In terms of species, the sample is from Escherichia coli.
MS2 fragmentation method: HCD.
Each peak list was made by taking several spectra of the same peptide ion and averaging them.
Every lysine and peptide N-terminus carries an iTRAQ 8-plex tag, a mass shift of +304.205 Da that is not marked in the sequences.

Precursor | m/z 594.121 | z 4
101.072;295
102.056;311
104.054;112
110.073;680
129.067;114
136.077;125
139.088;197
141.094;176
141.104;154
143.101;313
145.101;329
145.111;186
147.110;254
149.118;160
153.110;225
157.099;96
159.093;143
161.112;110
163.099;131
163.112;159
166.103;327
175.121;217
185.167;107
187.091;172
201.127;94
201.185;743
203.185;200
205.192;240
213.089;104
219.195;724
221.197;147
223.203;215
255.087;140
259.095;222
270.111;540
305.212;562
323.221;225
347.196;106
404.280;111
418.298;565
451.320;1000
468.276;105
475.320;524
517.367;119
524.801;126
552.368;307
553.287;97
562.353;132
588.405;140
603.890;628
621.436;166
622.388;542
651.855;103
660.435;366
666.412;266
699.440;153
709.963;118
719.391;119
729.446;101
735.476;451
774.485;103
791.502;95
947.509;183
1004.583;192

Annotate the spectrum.
y1	451.320
y2	552.368
y3	699.440
b1	418.298
b2	475.320
b3	588.405
b6^2	603.890
b7^2	660.435
b8^2	709.963
y8-18^2	791.502
immonium Q	101.072
immonium E	102.056
whole tag	305.212

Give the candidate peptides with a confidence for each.
LGLEGKLVQQFTK
How sure: 99%

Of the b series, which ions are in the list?
b1, b2, b3, b6, b7 and b8.

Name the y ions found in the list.
y1, y2 and y3.